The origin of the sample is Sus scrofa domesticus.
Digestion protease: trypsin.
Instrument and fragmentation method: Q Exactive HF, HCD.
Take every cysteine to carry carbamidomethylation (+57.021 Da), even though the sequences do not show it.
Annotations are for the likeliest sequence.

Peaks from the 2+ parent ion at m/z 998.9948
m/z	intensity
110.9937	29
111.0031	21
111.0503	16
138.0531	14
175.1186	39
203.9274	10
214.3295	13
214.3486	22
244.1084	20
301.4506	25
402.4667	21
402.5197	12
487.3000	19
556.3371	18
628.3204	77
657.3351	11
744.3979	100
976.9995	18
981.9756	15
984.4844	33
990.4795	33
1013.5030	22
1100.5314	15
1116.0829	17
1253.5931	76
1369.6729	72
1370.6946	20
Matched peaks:
744.3979 → y7
628.3204 → b5
1253.5931 → b12
1369.6729 → y14
175.1186 → y1
990.4795 → precursor-NH3²⁺
984.4844 → b9
1013.5030 → y10
244.1084 → b2
487.3000 → y4
1100.5314 → y11
Peptide candidates: {"GWLRDPTASPGDAGEQAIR": "90%"}
Modifications: none
Elemental formula: C85H133N27O29
Mass error: -0.6 ppm